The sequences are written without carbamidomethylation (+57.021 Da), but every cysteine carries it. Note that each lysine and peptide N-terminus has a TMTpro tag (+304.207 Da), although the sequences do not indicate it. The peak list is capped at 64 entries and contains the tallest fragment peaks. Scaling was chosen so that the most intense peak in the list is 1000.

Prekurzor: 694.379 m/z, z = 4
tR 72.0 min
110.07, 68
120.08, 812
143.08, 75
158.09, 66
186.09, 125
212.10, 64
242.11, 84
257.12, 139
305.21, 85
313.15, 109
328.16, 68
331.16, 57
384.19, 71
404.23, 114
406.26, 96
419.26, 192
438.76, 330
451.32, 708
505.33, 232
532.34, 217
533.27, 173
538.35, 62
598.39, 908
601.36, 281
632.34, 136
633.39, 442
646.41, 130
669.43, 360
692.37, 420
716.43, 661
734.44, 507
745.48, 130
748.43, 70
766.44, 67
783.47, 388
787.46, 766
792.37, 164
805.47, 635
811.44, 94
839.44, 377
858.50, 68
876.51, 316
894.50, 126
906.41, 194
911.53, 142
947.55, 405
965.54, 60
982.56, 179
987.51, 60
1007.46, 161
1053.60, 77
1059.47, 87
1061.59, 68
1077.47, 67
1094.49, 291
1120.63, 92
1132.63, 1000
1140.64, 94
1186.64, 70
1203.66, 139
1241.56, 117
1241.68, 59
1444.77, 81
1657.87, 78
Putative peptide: TVQTAAANAASTAATSAAQNAFK - 0.99
Explained intensity: 69%
Bond coverage: 19 of 22
Source protein: Secretory carrier-associated membrane protein 1 (Scamp1, P56603)
Taxon: Rattus norvegicus
Observed mass: 2773.487 Da
Order not fixed by the main ion series: S11-A14
Explained peaks:
110.07, 68 <unassigned>
120.08, 812 <imm F>
143.08, 75 <int AA>
158.09, 66 <int AN-CO>
186.09, 125 <int AN>
212.10, 64 <unassigned>
242.11, 84 <unassigned>
257.12, 139 <int AAN>
305.21, 85 <intact tag>
313.15, 109 <unassigned>
328.16, 68 <int AAAN>
331.16, 57 <int AAST>
384.19, 71 <unassigned>
404.23, 114 <unassigned>
406.26, 96 <b(1)+>
419.26, 192 <unassigned>
438.76, 330 <unassigned>
451.32, 708 <y(1)+>
505.33, 232 <b(2)+>
532.34, 217 <unassigned>
533.27, 173 <unassigned>
538.35, 62 <unassigned>
598.39, 908 <y(2)+>
601.36, 281 <unassigned>
632.34, 136 <unassigned>
633.39, 442 <b(3)+>
646.41, 130 <unassigned>
669.43, 360 <y(3)+>
692.37, 420 <unassigned>
716.43, 661 <b(4)-H2O+>
734.44, 507 <b(4)+>
745.48, 130 <unassigned>
748.43, 70 <unassigned>
766.44, 67 <y(4)-NH3+>
783.47, 388 <y(4)+>
787.46, 766 <b(5)-H2O+>
792.37, 164 <unassigned>
805.47, 635 <b(5)+>
811.44, 94 <unassigned>
839.44, 377 <unassigned>
858.50, 68 <b(6)-H2O+>
876.51, 316 <b(6)+>
894.50, 126 <y(5)-NH3+>
906.41, 194 <unassigned>
911.53, 142 <y(5)+>
947.55, 405 <b(7)+>
965.54, 60 <y(6)-NH3+>
982.56, 179 <y(6)+>
987.51, 60 <unassigned>
1007.46, 161 <unassigned>
1053.60, 77 <y(7)+>
1059.47, 87 <unassigned>
1061.59, 68 <b(8)+>
1077.47, 67 <unassigned>
1094.49, 291 <unassigned>
1120.63, 92 <unassigned>
1132.63, 1000 <b(9)+>
1140.64, 94 <y(8)+>
1186.64, 70 <b(10)-NH3+>
1203.66, 139 <b(10)+>
1241.56, 117 <unassigned>
1241.68, 59 <y(9)+>
1444.77, 81 <b(13)-H2O+>
1657.87, 78 <unassigned>

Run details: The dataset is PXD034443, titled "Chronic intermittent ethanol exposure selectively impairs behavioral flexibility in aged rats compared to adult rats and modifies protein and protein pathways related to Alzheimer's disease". Species: Rattus norvegicus. Recorded for this sample: material: hippocampus; time: aged (70 weeks old at start); tmt mix: ethanol gavage and water gavage rats; fraction: 9. The digestion used trypsin. Recorded on Q Exactive HF.